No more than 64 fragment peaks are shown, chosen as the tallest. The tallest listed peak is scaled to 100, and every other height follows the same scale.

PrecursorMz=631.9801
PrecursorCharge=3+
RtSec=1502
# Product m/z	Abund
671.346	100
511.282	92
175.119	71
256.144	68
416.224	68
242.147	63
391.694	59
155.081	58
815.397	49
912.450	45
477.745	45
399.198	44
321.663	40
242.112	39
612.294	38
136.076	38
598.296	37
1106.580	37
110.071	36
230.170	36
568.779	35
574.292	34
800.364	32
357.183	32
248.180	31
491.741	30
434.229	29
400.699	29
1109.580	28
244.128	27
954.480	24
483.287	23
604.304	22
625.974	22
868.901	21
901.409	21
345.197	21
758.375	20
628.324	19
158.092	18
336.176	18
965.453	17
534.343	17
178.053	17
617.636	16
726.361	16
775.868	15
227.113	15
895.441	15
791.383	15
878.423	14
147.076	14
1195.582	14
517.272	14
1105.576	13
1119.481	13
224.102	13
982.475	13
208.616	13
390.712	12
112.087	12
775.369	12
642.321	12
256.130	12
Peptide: (tmt)-DRSGYSSPGSPGTPGSR
Certainty: secure, 99%
Molecular formula: C75[13C]4H125N24[15N]O29 | Monoisotopic mass: 1892.9180 Da | Explained intensity: 56% | Bond coverage: 10 of 16 | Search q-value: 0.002 | Taxon: Homo sapiens | Specificity: one end was not made by the enzyme | Order not shown by the fragments: R2-S6, P14-S16
Peak assignments:
112.09 → immonium R-NH3
136.08 → immonium Y
155.08 → PG internal
158.09 → y1-NH3
175.12 → y1
208.62 → y4 2+
224.10 → SPG-H2O internal
230.17 → tag ion
242.11 → SPG internal
242.15 → b2-H2O 2+
256.13 → PGT internal
336.18 → y7 2+
345.20 → b1
399.20 → y4-NH3
416.22 → y4
483.29 → b2-H2O
491.74 → b7 2+
517.27 → y5
568.78 → b9 2+
574.29 → y6
612.29 → b10 2+
625.97 → prec-H2O 3+
628.32 → b4-NH3
671.35 → y7
758.38 → y8
775.37 → y16 2+
775.87 → y16 2+ isotope
791.38 → b5-NH3
815.40 → y9
878.42 → b6-NH3
895.44 → b6
912.45 → y10
954.48 → a7
965.45 → b7-NH3
982.48 → b7

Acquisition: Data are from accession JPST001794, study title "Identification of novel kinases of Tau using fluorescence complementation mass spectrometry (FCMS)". Source species: Homo sapiens. Experimental condition: treatment: in vitro phosphorylation by ZAP70. Protein cleavage by trypsin.